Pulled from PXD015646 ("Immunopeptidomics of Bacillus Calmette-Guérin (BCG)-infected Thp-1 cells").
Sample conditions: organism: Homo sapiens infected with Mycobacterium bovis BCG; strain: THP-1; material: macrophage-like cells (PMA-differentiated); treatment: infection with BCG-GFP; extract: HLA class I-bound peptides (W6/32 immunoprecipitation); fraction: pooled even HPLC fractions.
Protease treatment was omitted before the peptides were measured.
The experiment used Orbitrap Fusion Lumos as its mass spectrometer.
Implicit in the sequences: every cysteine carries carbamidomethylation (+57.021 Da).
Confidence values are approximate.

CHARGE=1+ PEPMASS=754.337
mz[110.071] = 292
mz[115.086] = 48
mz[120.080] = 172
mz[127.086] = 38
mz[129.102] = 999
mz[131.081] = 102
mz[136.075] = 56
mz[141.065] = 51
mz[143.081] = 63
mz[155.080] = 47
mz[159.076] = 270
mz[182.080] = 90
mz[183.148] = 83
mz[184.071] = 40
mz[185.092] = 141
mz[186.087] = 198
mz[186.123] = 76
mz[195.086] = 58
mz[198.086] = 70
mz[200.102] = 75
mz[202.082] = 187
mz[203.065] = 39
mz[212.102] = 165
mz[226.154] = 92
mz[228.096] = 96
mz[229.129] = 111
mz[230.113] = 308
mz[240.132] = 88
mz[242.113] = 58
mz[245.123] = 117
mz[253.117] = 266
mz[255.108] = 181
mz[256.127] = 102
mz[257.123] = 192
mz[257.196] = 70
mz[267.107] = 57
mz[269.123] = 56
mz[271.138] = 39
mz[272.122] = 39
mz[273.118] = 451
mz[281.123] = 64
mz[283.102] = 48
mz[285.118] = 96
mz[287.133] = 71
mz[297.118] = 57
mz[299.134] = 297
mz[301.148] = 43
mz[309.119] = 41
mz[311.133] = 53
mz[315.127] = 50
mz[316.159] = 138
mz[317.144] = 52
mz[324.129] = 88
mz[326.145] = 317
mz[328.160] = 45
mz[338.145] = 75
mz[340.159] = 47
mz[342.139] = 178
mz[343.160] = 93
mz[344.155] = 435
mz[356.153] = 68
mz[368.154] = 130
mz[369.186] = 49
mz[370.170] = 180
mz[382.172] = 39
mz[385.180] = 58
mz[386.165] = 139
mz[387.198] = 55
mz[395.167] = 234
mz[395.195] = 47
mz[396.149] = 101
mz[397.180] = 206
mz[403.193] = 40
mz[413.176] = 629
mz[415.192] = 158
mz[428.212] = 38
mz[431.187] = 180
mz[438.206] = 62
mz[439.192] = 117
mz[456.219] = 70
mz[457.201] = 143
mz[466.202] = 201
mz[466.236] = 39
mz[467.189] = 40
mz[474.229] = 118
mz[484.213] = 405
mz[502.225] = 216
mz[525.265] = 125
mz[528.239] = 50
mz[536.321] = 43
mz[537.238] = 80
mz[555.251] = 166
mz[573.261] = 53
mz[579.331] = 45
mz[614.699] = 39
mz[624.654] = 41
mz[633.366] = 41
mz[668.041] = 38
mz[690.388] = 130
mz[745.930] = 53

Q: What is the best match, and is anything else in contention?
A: GAAAGSSAY, probability 95%

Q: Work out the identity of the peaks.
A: y2 253.117, b7 502.225, b6-H2O 397.180, b6 415.192, a7 474.229, y1 182.080, b3 200.102, Imm-Y 136.075, a6 387.198, b8 573.261, b5 328.160, b4 271.138